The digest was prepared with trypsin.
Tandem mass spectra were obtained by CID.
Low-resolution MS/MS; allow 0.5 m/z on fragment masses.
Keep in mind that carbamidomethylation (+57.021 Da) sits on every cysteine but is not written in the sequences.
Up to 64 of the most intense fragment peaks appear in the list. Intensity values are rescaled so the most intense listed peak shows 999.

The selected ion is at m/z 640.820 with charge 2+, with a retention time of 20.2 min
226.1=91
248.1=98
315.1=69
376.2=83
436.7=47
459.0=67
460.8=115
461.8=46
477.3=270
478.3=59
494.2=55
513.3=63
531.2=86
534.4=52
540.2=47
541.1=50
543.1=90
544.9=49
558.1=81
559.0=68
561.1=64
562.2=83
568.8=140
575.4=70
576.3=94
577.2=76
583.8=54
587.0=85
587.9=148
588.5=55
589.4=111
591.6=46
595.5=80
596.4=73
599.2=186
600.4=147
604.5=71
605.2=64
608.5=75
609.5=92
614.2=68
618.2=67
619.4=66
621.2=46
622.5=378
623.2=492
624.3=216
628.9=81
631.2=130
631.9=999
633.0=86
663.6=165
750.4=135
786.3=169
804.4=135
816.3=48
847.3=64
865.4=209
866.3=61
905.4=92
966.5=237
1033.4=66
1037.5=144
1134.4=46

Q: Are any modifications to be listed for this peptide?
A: No, none to report.

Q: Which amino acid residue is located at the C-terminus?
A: Lysine [K].

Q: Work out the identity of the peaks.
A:
226.1  b(3)-H2O
248.1  y(2)
315.1  b(4)
376.2  y(3)
477.3  y(4)
478.3  y(4) M+1
513.3  b(6)-H2O
531.2  b(6)
568.8  y(11)^2
576.3  y(5)
618.2  b(7)
631.9  p-H2O^2
750.4  y(7)
786.3  b(9)-H2O
804.4  b(9)
847.3  y(8)-H2O
865.4  y(8)
866.3  y(8) M+1
905.4  b(10)
966.5  y(9)
1033.4  b(11)
1037.5  y(10)
1134.4  b(12)

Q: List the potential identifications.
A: GSVATDSSVTQTK, probability 99%

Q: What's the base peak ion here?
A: m/z 631.9: p-H2O^2, the whole peptide after loss of water.

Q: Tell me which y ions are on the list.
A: y2, y3, y4, y5, y7, y8, y9, y10 and y11.